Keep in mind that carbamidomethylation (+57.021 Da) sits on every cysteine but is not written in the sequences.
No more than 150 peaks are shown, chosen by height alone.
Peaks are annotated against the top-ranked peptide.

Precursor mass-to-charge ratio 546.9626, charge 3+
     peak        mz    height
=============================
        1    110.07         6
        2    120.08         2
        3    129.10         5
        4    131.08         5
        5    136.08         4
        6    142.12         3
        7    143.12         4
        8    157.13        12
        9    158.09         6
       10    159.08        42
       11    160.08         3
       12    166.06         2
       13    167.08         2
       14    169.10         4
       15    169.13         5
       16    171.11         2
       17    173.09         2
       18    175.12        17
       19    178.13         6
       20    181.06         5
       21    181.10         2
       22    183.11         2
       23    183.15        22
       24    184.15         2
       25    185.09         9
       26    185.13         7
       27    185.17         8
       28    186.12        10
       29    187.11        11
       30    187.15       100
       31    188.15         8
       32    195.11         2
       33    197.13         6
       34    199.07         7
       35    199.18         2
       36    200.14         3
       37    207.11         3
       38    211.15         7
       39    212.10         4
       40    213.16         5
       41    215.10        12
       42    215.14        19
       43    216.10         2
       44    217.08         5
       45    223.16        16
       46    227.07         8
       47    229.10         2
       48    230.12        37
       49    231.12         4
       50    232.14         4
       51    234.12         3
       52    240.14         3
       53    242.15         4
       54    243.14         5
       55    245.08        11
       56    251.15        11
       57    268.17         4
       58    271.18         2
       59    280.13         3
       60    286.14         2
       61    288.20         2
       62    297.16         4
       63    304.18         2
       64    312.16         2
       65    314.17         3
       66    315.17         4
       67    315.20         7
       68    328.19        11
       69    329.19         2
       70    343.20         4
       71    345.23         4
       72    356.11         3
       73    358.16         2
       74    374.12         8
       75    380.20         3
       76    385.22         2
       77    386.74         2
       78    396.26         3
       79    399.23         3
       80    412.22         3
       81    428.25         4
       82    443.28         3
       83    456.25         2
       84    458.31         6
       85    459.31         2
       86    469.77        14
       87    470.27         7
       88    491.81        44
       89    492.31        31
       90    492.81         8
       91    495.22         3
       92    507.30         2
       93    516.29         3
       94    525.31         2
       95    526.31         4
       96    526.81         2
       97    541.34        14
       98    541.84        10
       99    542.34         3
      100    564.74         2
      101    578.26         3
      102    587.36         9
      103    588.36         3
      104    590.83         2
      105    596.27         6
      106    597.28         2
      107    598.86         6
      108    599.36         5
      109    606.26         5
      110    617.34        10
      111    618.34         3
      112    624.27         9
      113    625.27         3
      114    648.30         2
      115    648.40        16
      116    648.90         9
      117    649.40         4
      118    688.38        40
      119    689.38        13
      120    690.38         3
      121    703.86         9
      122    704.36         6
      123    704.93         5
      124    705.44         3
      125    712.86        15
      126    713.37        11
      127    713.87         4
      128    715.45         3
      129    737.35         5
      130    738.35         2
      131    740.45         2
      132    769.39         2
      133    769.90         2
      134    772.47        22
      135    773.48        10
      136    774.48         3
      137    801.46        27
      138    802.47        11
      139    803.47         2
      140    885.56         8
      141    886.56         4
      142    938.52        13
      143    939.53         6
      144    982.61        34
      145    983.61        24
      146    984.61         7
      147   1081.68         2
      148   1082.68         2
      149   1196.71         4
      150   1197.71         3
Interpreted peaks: 110.07 is imm H, 158.09 is y1-NH3, 175.12 is y1, 187.15 is a2, 188.15 is a2 13C, 197.13 is b2-H2O, 215.14 is b2, 271.18 is y2-NH3, 288.20 is y2, 356.11 is internal EDE-H2O, 358.16 is internal LED, 374.12 is internal EDE, 380.20 is internal ELH, 385.22 is y3-NH3, 469.77 is y8++, 470.27 is y8++ 13C, 495.22 is internal DELH, 516.29 is y4, 526.31 is y9++, 526.81 is y9++ 13C, 590.83 is y10++, 617.34 is y5, 618.34 is y5 13C, 688.38 is y6, 689.38 is y6 13C, 690.38 is y6 13C2, 703.86 is y12-H2O++, 704.36 is y12-H2O++ 13C, 712.86 is y12++, 713.37 is y12++ 13C, 713.87 is y12++ 13C2, 801.46 is y7, 802.47 is y7 13C, 803.47 is y7 13C2, 938.52 is y8, 939.53 is y8 13C
ID: TLEDELHIATNNLR (0.99)
Formula: C69H115N21O25
Theoretical neutral mass: 1637.8373 Da
Mass error: +17.5 ppm
Backbone bonds with an ion: 10 of 13
Precursor neutral mass: 1637.866 Da

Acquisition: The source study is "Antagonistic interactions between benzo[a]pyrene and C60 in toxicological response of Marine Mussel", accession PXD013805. Species: Mytilus galloprovincialis. Marine mussels were exposed for 3 days to benzo[a]pyrene, fullerene (nC60) or mixtures of benzo[a]pyrene with 1 mg/L nC60, against a DMSO vehicle control, to study the interaction of the two contaminants. Label-free shotgun proteomics of digestive gland tissue (3 pooled mussels per replicate) was used alongside DNA damage biomarkers and chemical uptake measurements. Recorded for this sample: material: digestive gland. The proteins had been digested by trypsin. Run on LTQ Orbitrap Velos.